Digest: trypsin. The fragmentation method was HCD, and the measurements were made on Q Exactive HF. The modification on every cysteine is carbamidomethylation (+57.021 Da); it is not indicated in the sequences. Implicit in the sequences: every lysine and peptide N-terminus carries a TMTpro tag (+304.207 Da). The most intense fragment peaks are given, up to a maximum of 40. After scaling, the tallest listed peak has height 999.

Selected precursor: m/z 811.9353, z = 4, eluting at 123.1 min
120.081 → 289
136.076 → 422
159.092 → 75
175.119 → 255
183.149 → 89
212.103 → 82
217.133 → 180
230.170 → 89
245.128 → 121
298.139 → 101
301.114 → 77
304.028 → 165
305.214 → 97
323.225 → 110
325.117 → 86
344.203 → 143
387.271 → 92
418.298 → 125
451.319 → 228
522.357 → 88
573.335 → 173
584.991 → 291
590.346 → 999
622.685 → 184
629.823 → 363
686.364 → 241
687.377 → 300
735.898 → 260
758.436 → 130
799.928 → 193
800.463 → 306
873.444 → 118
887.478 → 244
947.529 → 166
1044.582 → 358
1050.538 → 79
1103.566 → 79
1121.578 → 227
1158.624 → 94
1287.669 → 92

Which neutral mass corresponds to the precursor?
Evaluating 4 × (m/z − 1.00728) gives 3243.712 Da.

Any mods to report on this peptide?
Yes, it is modified: oxidation on M13.

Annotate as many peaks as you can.
- 590.346: b3
- 136.076: imm. Y
- 629.823: b9(2+)
- 1044.582: y9
- 800.463: y7
- 687.377: y6
- 120.081: imm. F
- 735.898: b11(2+)
- 175.119: y1
- 887.478: b6
- 686.364: b10(2+)
- 1121.578: b8
- 799.928: b12(2+)
- 217.133: internal PF-CO
- 573.335: y5
- 947.529: y8
- 758.436: b5
- 418.298: b1
- 245.128: internal PF
- 873.444: b13(2+)
- 298.139: internal PAE
- 305.214: intact tag
- 1158.624: y10
- 1287.669: y11
- 387.271: y3
- 212.103: internal NP
- 1050.538: b7
- 1103.566: b8-H2O
- 301.114: internal NGE

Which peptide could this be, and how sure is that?
LGDPAEYAHLVQM(ox)VIENPFLNGEVIR
Estimated confidence: 90%

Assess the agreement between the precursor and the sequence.
We calculate m/z 811.9303, so the error is +6.1 ppm.